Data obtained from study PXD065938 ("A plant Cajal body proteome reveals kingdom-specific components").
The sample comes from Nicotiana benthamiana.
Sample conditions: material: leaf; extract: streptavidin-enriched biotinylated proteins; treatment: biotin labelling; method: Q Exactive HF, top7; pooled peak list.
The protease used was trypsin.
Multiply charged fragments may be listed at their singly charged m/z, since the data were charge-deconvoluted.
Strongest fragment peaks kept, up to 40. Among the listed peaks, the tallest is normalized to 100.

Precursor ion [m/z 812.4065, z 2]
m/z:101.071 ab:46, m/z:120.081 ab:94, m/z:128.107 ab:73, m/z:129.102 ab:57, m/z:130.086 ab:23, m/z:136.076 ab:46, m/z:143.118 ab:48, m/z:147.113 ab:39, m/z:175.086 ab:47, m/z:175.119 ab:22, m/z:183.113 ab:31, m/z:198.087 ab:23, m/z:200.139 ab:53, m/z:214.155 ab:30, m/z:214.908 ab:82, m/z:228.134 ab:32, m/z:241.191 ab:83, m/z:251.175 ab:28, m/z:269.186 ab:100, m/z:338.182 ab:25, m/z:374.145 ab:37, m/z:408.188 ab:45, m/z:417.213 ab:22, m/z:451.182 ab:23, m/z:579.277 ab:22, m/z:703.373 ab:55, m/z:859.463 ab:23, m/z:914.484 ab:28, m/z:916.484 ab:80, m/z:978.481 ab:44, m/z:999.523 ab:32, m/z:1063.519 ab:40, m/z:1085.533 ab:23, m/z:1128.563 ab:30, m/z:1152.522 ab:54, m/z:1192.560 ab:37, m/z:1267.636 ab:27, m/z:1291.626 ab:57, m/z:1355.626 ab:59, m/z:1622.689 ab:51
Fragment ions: 269.186 [b2] | 241.191 [a2] | 916.484 [y9] | 128.107 [a1] | 1355.626 [y12] | 1291.626 [y12-CH4SO] | 703.373 [y6] | 136.076 [Y immonium] | 1063.519 [y10] | 1192.560 [y11] | 999.523 [y10-CH4SO] | 1128.563 [y11-CH4SO] | 251.175 [b2-H2O] | 859.463 [y8] | 175.119 [y1]
Leading candidate: (ac)-ILYEM(ox)GGVTENIAR
How sure: 60%
Other candidates: -